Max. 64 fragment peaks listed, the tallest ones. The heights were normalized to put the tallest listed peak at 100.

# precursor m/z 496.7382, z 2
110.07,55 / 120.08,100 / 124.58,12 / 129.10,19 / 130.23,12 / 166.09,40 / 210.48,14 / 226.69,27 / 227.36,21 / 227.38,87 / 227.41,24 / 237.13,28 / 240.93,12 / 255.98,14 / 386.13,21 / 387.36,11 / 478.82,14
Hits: unknown

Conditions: The sample under study is from Homo sapiens. Experimental condition: strain: HEK293T; material: whole-cell lysate; extract: none (whole-cell digest); pool: Control-PEROXO and HA-PEROXO cells combined, high pH fractionated. Cleavage enzyme: trypsin. Note that the instrument was Q Exactive HF-X.